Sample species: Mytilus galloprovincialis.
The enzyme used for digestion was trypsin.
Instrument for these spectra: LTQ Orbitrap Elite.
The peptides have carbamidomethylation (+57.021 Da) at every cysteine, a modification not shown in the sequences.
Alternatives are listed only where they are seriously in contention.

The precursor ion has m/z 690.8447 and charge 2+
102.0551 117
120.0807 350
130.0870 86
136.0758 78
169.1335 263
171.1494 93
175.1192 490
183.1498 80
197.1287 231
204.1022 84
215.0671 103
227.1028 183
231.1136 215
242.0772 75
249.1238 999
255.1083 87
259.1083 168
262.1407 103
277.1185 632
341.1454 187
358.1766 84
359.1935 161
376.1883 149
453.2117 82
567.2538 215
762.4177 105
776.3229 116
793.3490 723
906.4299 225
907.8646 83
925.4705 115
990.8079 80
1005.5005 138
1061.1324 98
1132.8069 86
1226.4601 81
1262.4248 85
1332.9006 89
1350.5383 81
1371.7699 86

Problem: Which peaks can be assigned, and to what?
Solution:
- a1, 102.06
- F immonium, 120.08
- Y immonium, 136.08
- y1, 175.12
- int. PE, 227.10
- a2, 249.12
- b2-H2O, 259.11
- b2, 277.12
- int. PEN, 341.15
- b3-H2O, 358.18
- b3, 376.19
- y3, 453.21
- y4, 567.25
- y6-NH3, 776.32
- y6, 793.35
- y7, 906.43
- y8, 1005.50

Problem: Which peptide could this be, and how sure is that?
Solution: EFVVIPENYDR, near certain

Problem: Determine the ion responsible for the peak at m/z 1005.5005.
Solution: m/z: 1005.5005 | Ion: y8 | Description: the last 8 residues (VIPENYDR), charge 1+

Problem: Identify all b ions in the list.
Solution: b2 and b3.

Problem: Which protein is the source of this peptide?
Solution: glucose-6-phosphate 1-epimerase (MGAL_10B009087, A0A8B6ES54), residues 190 to 200.